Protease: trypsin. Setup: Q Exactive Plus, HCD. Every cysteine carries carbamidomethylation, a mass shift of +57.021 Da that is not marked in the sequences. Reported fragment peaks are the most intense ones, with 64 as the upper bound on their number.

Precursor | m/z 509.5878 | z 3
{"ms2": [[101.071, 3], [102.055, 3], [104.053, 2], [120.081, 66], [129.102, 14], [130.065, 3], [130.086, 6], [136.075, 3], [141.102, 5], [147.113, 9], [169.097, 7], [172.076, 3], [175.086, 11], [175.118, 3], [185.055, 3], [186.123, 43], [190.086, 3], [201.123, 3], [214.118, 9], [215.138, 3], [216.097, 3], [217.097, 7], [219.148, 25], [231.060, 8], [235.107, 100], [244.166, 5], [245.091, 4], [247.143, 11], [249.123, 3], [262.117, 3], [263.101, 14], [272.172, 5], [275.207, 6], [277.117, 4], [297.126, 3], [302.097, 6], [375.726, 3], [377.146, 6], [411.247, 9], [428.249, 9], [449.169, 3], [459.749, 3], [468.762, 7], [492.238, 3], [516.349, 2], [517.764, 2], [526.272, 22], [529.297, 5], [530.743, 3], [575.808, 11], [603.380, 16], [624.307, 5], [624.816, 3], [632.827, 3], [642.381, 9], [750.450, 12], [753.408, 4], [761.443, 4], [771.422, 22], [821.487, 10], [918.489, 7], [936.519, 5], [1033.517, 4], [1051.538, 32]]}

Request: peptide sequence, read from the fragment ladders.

With a charge of 3+, the precursor at m/z 509.5878 amounts to 1525.742 Da as a neutral molecule.

In the y series, reading runs from the C-terminus and begins at water plus a proton (19.018):
y1 147.113: +128.095 = K
y2 275.207: +128.094 = K
y4 516.349: +241.142 = possibly L/I + Q
y5 603.380: +87.031 = S
y6 750.450: +147.070 = F
y7 821.487: +71.037 = A
y8 936.519: +115.032 = D
y9 1051.538: +115.019 = tentatively D
MH+ minus the last y ion: 475.21 = residues left unassigned

In the b series, reading runs from the N-terminus and begins at a proton (1.007):
b2 263.101: +262.094 = possibly D + F, or M + M
b3 377.146: +114.045 = N

Across the two ladders, b 377.146 to the complement of y 1051.538: 99.07 = V

So far the sequence reads {262.094}NV{115.019}DAFS{241.142}KK, with masses in place of the unread parts.

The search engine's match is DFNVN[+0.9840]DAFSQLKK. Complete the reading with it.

262.094: DF, 262.095 by calculation
115.019: N[+0.9840], 115.027 by calculation
241.142: QL, 241.143 by calculation
Its calculated mass is 1525.741 Da, and the precursor gives 1525.742.

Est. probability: 99%
Peak labels: 101.071 immonium Q | 120.081 immonium F | 129.102 y1-H2O | 130.086 y1-NH3 | 147.113 y1 | 186.123 int. NV-CO | 214.118 int. NV | 216.097 int. SQ | 231.060 int. N[+0.9840]D | 235.107 a2 | 245.091 b2-H2O | 262.117 int. FN | 263.101 b2 | 275.207 y2 | 302.097 int. N[+0.9840]DA | 375.726 y6 2+ | 377.146 b3 | 411.247 y7 2+ | 449.169 int. N[+0.9840]DAF | 468.762 y8 2+ | 516.349 y4 | 517.764 y9-NH3 2+ | 526.272 y9 2+ | 575.808 y10 2+ | 603.380 y5 | 632.827 y11 2+ | 750.450 y6 | 821.487 y7 | 936.519 y8 | 1051.538 y9